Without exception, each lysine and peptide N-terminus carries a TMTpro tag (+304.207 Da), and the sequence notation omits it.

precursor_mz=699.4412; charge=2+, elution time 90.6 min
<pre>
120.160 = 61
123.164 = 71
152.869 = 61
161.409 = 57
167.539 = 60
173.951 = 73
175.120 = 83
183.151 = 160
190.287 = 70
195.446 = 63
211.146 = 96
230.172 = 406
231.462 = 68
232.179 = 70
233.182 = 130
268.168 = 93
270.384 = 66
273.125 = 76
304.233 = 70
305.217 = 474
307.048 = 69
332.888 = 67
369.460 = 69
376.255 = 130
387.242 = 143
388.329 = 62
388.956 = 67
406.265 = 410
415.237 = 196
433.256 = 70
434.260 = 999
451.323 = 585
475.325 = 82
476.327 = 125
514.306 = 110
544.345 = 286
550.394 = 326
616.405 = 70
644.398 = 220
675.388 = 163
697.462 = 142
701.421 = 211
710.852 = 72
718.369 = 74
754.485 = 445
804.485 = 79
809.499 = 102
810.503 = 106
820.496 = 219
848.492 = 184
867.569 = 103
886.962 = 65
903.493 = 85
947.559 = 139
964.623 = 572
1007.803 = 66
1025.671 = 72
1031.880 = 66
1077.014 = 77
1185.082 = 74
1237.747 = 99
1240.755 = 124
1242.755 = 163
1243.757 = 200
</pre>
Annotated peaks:
  451.323 y1 +K
  550.394 y2 +V
  697.462 y3 +F
  754.485 y4 +G
  867.569 y5 +L
  964.623 y6 +P
  434.260 b1 +E
  644.398 b3 +PL
  701.421 b4 +G
  848.492 b5 +F
  947.559 b6 +V
  406.265 a1
  616.405 a3
  820.496 a5
  183.151 internal-PL-CO
  211.146 internal-PL
  268.168 internal-PLG
  415.237 internal-PLGF
  514.306 internal-PLGFV
  305.217 whole tag
Match: EPLGFVK (99%)
Modifications: only the fixed ones
Bond coverage: 6 of 6
From protein: Synaptophysin (Syp, Q62277)
Position in protein: 24-30
Organism: Mus musculus

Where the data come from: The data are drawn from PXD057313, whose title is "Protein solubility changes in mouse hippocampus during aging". Sample: Mus musculus. Experimental condition: run type: fraction series; material: hippocampus; fraction: 8. Digestion was done with trypsin. Precursors were fragmented using HCD; instrument: Orbitrap Exploris 480.